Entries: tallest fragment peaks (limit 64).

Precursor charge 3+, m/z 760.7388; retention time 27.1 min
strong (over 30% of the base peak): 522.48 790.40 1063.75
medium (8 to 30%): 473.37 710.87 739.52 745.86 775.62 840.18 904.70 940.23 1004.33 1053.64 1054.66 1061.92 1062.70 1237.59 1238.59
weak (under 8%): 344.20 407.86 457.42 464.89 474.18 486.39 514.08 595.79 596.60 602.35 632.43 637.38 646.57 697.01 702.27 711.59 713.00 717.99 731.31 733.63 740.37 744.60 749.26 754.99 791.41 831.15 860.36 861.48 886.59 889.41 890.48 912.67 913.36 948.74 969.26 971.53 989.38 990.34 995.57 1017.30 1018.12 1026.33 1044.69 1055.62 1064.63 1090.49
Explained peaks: 344.20 b1, 457.42 b2, 473.37 y4, 474.18 y4 iso1, 522.48 b5++, 602.35 y5, 710.87 b8++, 731.31 y6, 775.62 b9++, 840.18 b10++, 860.36 y7, 861.48 y7 iso1, 904.70 b11++, 912.67 y13++, 940.23 b12++, 969.26 y14++, 989.38 y8, 990.34 y8 iso1, 1004.33 b13++, 1053.64 b14++, 1090.49 y9, 1237.59 y10, 1238.59 y10 iso1
Proposed sequence: (tmt)-NIK(tmt)NDFTEEEEAQVR
Estimated confidence: 0.99
PTMs: a TMT 6/10/11-plex tag on the N-terminus and a TMT 6/10/11-plex tag on K3 | Calculated mass: 2279.1799 Da | Mass error: +6.4 ppm | Backbone bonds with an ion: 12 of 14 | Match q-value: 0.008 | Protein: S-phase kinase-associated protein 1 (SKP1, P63208) | Position in protein: 140-154 | Organism: Homo sapiens | Measured neutral mass: 2279.195 Da | Peptide ends: one end was not made by the enzyme | Order not shown by the fragments: K3-D5

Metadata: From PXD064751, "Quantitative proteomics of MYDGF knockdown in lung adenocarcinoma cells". The sample material stems from Homo sapiens. The peptides result from digestion with trypsin. Instrument: Orbitrap Fusion Lumos; fragmentation: CID. MS2 resolution: low (0.5 m/z tolerance).